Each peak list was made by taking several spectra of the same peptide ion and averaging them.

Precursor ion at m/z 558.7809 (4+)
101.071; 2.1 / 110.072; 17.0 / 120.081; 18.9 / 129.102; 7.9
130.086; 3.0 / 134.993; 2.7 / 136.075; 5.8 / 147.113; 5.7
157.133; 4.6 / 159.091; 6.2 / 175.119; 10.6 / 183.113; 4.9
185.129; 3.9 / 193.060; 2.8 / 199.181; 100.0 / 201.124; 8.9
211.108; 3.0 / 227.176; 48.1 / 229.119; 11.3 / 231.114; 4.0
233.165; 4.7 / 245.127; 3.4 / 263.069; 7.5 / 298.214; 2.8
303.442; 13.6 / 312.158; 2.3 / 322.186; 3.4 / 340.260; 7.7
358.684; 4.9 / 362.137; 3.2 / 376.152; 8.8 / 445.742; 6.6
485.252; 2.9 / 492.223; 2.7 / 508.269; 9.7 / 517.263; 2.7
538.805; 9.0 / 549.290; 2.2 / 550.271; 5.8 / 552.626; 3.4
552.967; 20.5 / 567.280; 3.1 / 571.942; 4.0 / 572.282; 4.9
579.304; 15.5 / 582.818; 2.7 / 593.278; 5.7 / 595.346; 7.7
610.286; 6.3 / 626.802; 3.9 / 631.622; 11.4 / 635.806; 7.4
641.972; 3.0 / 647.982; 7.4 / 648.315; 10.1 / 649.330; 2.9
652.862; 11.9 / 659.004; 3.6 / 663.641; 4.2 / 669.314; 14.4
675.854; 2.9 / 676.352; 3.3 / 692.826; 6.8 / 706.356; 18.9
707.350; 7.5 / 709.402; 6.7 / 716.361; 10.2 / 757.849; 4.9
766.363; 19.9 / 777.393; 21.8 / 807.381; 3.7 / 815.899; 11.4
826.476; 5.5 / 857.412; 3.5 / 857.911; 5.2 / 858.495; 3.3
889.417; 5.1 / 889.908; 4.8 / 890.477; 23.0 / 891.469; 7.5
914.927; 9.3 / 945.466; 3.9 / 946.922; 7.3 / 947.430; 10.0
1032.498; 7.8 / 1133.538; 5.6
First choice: IILDM[Oxidation]VFNHTSTQHAWFR
ID confidence: firm, 99%
Modifications: oxidation on M5
Formula: C102H150N28O27S
Explained intensity: 60%
Bond coverage: 15 of 17
Protein match: Trehalose-6-phosphate hydrolase (treC, P28904)
Protein's organism: Escherichia coli
Order not shown by the fragments: T12-Q13
Assignments: 101.071 = Q immonium, 110.072 = H immonium, 120.081 = F immonium, 159.091 = W immonium, 175.119 = y(1), 199.181 = a(2), 201.124 = LD-CO internal, 227.176 = b(2), 229.119 = LD internal, 263.069 = DM[Oxidation] internal, 322.186 = y(2), 340.260 = b(3), 358.684 = y(5)^2, 362.137 = DM[Oxidation]V internal, 376.152 = LDM[Oxidation] internal, 508.269 = y(3), 567.280 = y(9)^2, 579.304 = y(4), 593.278 = y(14)^3, 626.802 = y(10)-H2O^2, 631.622 = y(15)^3, 635.806 = y(10)^2, 669.314 = y(16)^3, 692.826 = y(11)^2, 716.361 = y(5), 757.849 = y(12)-NH3^2, 766.363 = y(12)^2, 807.381 = y(13)-NH3^2, 815.899 = y(13)^2, 857.412 = y(14)-CH4SO^2, 857.911 = y(14)-CH4SO^2 M+1, 889.417 = y(14)^2, 889.908 = y(14)^2 M+1, 914.927 = y(15)-CH4SO^2, 945.466 = y(7), 946.922 = y(15)^2, 947.430 = y(15)^2 M+1, 1032.498 = y(8), 1133.538 = y(9)

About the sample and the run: The sample derives from Escherichia coli. Peptides were fragmented with HCD.